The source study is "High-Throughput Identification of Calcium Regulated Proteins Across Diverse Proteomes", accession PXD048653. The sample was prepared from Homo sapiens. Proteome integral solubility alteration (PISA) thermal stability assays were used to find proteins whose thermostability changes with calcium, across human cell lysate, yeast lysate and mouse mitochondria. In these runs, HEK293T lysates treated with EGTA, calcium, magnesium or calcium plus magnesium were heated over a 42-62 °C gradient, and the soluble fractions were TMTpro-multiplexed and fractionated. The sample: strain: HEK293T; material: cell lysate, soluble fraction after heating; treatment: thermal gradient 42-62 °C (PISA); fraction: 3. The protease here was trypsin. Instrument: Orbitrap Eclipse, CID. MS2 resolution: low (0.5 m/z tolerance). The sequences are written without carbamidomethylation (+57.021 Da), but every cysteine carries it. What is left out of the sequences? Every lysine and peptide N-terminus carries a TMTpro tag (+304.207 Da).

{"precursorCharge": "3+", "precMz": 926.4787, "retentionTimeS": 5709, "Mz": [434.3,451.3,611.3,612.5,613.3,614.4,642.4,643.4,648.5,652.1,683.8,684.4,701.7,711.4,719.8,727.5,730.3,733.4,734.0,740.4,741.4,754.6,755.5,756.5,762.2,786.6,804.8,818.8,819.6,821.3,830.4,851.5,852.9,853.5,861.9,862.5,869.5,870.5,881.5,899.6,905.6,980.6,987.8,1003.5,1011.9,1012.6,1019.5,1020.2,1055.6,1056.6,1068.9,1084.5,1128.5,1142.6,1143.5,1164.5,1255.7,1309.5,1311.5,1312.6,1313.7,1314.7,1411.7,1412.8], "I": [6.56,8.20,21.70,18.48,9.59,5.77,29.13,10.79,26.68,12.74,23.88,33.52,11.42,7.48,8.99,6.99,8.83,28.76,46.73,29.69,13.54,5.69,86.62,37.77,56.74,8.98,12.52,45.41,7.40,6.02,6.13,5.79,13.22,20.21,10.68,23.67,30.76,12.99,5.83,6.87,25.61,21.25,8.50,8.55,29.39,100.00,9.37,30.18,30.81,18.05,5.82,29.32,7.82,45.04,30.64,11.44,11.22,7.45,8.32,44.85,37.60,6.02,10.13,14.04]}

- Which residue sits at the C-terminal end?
  Residue: lysine (K).

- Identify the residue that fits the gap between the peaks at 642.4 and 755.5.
  The gap equals 113.1 and corresponds to leucine or isoleucine (L/I), which has a residue mass of 113.1.

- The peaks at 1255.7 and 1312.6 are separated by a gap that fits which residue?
  Taking the difference yields 56.9, in agreement with glycine (G), residue mass 57.0.

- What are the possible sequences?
  EAHLPPGAM[Oxidation]AAVGLSWEECK, 99%

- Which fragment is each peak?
  434.3 b1, 451.3 y1, 611.3 y2, 642.4 b3, 643.4 b3 13C, 648.5 b10^2+, 683.8 b11^2+, 727.5 a4, 740.4 y3, 741.4 y3 13C, 755.5 b4, 756.5 b4 13C, 762.2 b13^2+, 818.8 b14^2+, 861.9 b15^2+, 869.5 y4, 870.5 y4 13C, 1011.9 y16^2+, 1019.5 b17^2+, 1055.6 y5, 1056.6 y5 13C, 1068.9 y17^2+, 1084.5 b18^2+, 1142.6 y6, 1143.5 y6 13C, 1255.7 y7, 1312.6 y8, 1313.7 y8 13C, 1411.7 y9

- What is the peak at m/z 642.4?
  Ion: b3. m/z: 642.4. Corresponds to the first 3 residues (EAH), charge 1+.

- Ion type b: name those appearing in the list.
  b1, b3, b4, b10, b11, b13, b14, b15, b17 and b18.